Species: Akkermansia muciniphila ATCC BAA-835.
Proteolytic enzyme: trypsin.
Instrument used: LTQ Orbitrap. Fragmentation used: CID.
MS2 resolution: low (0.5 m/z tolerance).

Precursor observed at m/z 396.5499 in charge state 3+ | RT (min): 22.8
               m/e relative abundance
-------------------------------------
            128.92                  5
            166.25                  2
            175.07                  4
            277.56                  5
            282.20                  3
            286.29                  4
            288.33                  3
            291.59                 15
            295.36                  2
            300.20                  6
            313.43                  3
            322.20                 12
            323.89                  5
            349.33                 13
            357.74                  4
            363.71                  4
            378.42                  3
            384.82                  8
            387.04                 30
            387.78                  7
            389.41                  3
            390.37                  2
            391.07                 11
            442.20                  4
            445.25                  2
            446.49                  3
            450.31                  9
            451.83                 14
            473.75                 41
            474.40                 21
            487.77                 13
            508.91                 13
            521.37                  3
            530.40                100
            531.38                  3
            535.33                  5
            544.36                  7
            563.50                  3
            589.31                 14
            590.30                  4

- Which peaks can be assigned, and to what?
  y1 (175.07) | y2 (288.33) | y3 (474.40) | y4 (589.31) | y5^2 (363.71) | y7^2 (473.75) | y8^2 (530.40) | b5^2 (300.20) | b6^2 (357.74) | b3-NH3 (282.20) | y4 iso1 (590.30)

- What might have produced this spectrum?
  KIGYHDWIR (99%)

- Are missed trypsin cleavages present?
  1, after K1.

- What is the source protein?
  DNA-directed RNA polymerase subunit beta' (rpoC, B2UQY1), residues 552 to 560.